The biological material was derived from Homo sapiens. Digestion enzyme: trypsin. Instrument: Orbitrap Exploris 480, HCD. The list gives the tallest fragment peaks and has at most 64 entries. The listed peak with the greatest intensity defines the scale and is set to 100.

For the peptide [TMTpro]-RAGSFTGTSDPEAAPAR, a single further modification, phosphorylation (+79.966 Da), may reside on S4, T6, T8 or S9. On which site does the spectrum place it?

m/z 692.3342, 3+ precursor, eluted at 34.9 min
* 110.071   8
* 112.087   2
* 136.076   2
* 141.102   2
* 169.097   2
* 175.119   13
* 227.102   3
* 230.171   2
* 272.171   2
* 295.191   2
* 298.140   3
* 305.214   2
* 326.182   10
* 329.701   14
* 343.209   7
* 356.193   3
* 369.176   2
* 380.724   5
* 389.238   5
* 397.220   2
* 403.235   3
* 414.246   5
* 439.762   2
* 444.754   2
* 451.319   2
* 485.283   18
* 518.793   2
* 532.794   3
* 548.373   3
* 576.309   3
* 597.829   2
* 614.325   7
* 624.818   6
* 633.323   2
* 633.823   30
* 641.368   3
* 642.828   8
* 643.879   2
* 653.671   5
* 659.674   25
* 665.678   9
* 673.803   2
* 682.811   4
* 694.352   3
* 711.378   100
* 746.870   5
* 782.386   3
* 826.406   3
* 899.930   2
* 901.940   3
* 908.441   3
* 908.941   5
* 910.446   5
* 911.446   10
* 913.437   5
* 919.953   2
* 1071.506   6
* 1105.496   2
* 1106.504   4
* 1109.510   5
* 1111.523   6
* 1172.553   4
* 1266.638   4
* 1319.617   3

The modification is assigned to S4: [TMTpro]-RAGS[Phospho]FTGTSDPEAAPAR. S4, not T6, is consistent with y12 at 1172.553 and y13 at 1319.617. Evidence: y11 at 1071.506, y12 at 1172.553 and y13 at 1319.617. Fits S4. Does not fit T8. There is a fit between y9 at 913.437, y11 at 1071.506 and y12 at 1172.553 and S4, and none between y9 at 913.437, y11 at 1071.506 and y12 at 1172.553 and S9.

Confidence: 99%
Ions assigned: {"112.087": "immonium R-NH3", "141.102": "int(AP-CO)", "169.097": "int(AP)", "175.119": "y1", "227.102": "int(PE)", "295.191": "b3++", "298.140": "int(PEA)", "305.214": "whole tag", "326.182": "y3-NH3", "329.701": "b4-H3PO4++", "343.209": "y3", "356.193": "y7++", "369.176": "int(PEAA)", "397.220": "y4-NH3", "403.235": "b5-H3PO4++", "414.246": "y4", "485.283": "y5", "532.794": "b8-H3PO4++", "576.309": "b9-H3PO4++", "614.325": "y6", "633.823": "b10-H3PO4++", "659.674": "precursor-H3PO4+++", "673.803": "b10-H2O++", "682.811": "b10++", "694.352": "y7-NH3", "711.378": "y7", "746.870": "b12-H3PO4++", "782.386": "b13-H3PO4++", "826.406": "y8", "913.437": "y9", "1071.506": "y11", "1172.553": "y12", "1266.638": "b10-H3PO4", "1319.617": "y13"}